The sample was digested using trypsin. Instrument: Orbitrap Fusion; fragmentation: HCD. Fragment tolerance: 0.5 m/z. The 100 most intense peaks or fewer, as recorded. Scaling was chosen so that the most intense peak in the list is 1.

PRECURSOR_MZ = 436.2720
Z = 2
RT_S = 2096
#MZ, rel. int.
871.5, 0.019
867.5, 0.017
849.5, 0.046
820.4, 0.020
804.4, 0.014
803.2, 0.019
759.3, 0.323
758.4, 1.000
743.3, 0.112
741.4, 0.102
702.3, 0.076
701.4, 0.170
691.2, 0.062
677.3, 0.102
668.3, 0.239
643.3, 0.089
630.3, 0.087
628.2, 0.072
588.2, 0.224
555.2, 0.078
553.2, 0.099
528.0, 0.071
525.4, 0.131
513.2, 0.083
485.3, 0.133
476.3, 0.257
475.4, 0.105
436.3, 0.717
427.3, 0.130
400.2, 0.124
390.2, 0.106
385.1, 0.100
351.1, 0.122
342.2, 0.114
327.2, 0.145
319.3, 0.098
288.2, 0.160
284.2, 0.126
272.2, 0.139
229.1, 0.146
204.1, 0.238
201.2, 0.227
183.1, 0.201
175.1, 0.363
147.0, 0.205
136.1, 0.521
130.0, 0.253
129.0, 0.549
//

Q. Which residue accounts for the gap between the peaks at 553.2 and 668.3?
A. Delta = 115.1; match: aspartate (D) (residue mass 115.0).

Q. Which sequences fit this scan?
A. LGLLRDGK, 99%

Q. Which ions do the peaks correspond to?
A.
147.0	y1
204.1	y2
588.2	y5
701.4	y6
351.1	y6^2+
758.4	y7
284.2	b3
553.2	b5
668.3	b6
129.0	y1-H2O
741.4	y7-NH3
427.3	p-H2O^2+
702.3	y6 13C
759.3	y7 13C